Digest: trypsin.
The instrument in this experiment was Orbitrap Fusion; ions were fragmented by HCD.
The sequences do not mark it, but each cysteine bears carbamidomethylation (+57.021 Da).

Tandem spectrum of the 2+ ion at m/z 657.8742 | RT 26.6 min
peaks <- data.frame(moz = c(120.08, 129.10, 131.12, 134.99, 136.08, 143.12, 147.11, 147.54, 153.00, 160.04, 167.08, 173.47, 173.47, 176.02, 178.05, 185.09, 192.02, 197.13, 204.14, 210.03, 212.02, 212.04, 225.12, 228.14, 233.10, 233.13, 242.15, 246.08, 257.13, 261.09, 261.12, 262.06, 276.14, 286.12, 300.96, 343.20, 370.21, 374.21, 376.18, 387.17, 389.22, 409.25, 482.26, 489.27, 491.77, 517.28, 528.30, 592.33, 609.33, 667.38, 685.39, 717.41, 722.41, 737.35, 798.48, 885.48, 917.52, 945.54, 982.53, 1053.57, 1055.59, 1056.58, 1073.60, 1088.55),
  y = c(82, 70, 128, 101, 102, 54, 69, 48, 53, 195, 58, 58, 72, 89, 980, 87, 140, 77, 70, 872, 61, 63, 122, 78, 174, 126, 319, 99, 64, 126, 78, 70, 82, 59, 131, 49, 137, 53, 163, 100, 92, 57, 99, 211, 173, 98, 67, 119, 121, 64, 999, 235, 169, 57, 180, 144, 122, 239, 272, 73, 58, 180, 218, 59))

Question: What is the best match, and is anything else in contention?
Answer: IQQFIPVIGDGK
How sure: 99%
Other candidates: nothing close

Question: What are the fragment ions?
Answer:
120.08  imm. F
129.10  y1-H2O
147.11  y1
204.14  y2
225.12  b2-NH3
242.15  b2
343.20  y7^2+
370.21  b3
376.18  y4
389.22  internal QFI
482.26  internal PVIGD
489.27  y5
517.28  b4
528.30  y10-H2O^2+
592.33  y11-H2O^2+
667.38  y7-H2O
685.39  y7
798.48  y8
945.54  y9
1055.59  y10-H2O
1056.58  y10-NH3
1073.60  y10